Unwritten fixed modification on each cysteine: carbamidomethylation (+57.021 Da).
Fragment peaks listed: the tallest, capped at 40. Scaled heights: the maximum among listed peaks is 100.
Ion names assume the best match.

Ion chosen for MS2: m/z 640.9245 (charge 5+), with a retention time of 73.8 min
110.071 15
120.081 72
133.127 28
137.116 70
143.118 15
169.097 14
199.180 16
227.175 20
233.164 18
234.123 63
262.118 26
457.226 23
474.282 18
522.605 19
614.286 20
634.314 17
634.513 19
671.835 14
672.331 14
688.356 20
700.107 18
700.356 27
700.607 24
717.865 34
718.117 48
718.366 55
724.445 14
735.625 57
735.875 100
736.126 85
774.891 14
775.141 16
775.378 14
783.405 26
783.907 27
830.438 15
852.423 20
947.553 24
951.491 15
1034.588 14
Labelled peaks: 457.226 (y8++); 614.286 (y11++ +NAE); 783.405 (y14++ +PLK); 522.605 (y14+++); 852.423 (y22+++); 262.118 (b2 +NF); 774.891 (b13++); 234.123 (a2); 120.081 (immonium F); 783.907 (y14++ 13C)
Proposed peptide: NFAALEVLREEEFSPLKNAEPADRDSPR
Confidence: toss-up, 60%

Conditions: organism=Homo sapiens. Recorded for this sample: extract: whole proteome; method: triplex SILAC (light/medium/heavy), basic reversed-phase fractionation, Q Exactive; silac mix: light lenalidomide 1 uM, medium lenalidomide 10 uM, heavy DMSO; fraction: 09. Digestion of the proteins employed trypsin. Which fragmentation method? HCD.